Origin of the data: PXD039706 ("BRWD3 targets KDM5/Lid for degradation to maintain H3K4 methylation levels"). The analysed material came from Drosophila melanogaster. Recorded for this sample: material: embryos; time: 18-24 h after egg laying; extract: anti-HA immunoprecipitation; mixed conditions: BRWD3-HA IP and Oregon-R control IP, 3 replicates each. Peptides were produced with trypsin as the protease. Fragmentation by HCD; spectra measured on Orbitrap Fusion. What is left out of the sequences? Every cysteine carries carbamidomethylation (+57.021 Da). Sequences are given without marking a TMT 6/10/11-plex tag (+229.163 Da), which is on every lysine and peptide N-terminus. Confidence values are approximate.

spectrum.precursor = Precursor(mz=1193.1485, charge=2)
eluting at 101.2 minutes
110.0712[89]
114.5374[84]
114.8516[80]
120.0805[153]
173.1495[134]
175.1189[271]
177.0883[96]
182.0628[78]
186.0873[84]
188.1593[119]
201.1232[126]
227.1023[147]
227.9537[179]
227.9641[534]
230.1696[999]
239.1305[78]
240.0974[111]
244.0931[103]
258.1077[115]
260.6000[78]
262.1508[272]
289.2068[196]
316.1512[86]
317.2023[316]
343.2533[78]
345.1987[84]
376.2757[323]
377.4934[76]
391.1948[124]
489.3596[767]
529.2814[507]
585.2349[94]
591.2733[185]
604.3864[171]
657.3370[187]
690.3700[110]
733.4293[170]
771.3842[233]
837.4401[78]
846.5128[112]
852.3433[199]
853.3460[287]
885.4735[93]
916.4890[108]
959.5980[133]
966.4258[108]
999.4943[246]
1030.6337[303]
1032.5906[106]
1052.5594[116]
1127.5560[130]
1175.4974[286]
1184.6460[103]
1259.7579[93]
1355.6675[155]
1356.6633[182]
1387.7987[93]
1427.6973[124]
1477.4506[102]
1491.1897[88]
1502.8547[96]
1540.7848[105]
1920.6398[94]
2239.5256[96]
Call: SPDQNIDQLDALLEDLK (confidence 0.99)
Mods: only the fixed ones | Formula: C98[13C]8H175N23[15N]2O36 | Calculated monoisotopic mass: 2384.2841 Da | Precursor error: -0.7 ppm | Explained intensity: 46% | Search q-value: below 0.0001
Annotated peaks:
tag ion 230.1696
a1 289.2068
b1 317.2023
y1 376.2757
y2 489.3596
b3 529.2814
y3 604.3864
b4 657.3370
y4 733.4293
b5 771.3842
y5 846.5128
y6 959.5980
b7 999.4943
y7 1030.6337
b8 1127.5560
prec-NH3²⁺ 1184.6460
b10 1355.6675
b10 iso1 1356.6633